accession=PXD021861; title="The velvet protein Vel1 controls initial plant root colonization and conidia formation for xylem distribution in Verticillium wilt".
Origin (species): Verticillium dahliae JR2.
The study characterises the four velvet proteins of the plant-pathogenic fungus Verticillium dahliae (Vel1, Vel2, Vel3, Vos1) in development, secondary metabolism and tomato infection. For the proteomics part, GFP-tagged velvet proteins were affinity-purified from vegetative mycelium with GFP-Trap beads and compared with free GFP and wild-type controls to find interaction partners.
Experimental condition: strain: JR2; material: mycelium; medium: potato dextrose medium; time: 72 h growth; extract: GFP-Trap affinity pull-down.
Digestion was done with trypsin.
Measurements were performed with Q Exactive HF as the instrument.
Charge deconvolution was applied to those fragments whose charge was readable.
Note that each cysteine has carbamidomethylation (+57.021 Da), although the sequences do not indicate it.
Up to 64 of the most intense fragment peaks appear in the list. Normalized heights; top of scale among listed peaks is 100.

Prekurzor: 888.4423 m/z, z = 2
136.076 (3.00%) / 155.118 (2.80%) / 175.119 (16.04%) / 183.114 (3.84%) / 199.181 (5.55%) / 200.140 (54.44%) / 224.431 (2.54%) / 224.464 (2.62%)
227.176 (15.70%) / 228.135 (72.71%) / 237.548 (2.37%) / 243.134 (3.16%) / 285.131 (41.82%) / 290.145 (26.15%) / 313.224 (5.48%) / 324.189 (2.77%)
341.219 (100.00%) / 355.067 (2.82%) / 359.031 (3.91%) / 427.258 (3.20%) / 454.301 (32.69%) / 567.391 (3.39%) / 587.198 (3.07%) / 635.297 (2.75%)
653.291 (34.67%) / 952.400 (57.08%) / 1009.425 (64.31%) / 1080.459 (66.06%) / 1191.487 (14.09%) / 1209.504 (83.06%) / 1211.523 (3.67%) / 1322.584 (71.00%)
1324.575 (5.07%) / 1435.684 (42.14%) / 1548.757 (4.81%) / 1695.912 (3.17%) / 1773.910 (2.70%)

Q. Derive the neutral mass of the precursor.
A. Neutral mass: 1774.870 Da; formula: (m/z − 1.00728) × 2.

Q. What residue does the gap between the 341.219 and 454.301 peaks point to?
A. gap=113.082; residue=leucine or isoleucine (L/I); residue mass=113.084

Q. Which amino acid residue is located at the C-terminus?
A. The residue is arginine (R).

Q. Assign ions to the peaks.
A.
175.119	y1
290.145	y2
653.291	y5
952.400	y8
1009.425	y9
1080.459	y10
1209.504	y11
1322.584	y12
1435.684	y13
1548.757	y14
228.135	b2
341.219	b3
454.301	b4
567.391	b5
1191.487	y11-H2O
324.189	b3-NH3
200.140	a2
313.224	a3
199.181	int(IL-CO)
227.176	int(IL)
243.134	int(IE)
427.258	int(LIEA)

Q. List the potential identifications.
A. NILLIEAGPSDFTDDR [0.99]

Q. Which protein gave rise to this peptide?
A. Glucose-methanol-choline oxidoreductase N-terminal domain-containing protein (BJF96_g7313, A0A2J8FBV7), residues 41 to 56.

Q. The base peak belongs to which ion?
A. The ion observed at m/z 341.219 is b3. It represents the first 3 residues (NIL), charge 1+.

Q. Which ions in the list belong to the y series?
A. y1, y2, y5, y8, y9, y10, y11, y12, y13 and y14.